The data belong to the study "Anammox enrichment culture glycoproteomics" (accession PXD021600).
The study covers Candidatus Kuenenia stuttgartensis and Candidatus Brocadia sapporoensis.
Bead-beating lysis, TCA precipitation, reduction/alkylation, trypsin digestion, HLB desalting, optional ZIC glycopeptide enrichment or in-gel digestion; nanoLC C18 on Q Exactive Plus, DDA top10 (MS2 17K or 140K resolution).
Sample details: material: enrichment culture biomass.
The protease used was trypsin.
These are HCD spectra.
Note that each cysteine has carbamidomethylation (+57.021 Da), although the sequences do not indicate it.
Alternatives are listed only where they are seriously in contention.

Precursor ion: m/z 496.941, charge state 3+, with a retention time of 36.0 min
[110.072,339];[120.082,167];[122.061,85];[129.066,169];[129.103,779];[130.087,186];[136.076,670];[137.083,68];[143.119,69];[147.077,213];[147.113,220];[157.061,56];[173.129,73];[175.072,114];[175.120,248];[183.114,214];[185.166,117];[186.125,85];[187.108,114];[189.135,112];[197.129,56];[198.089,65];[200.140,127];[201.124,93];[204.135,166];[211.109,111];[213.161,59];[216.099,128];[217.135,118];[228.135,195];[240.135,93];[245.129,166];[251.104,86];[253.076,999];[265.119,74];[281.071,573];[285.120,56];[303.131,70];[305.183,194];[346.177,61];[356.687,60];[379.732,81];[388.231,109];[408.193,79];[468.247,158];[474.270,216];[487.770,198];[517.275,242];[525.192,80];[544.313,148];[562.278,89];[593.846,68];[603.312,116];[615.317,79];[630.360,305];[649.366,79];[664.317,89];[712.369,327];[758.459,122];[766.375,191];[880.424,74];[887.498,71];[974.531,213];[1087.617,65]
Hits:
#1 SSQVISEKLEVNR - confident
PTMs: none
Calculated mass: 1487.7944 Da
Intensity explained: 23%
Bonds covered: 10 of 12
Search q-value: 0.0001
From protein: Type-1 blue copper-containing cupredoxin (KsCSTR_49510, Q1PVE2)
Location: 69-81
Species: Kuenenia stuttgartiensis
Order taken from the database: V11-N12
Annotation: 147.077 a2 | 157.061 b2-H2O | 175.072 b2 | 175.120 y1 | 285.120 b3-H2O | 303.131 b3 | 379.732 y6 2+ | 388.231 y3 | 487.770 y8 2+ | 517.275 y4 | 544.313 y9 2+ | 593.846 y10 2+ | 630.360 y5 | 649.366 y11-NH3 2+ | 758.459 y6 | 887.498 y7 | 974.531 y8 | 1087.617 y9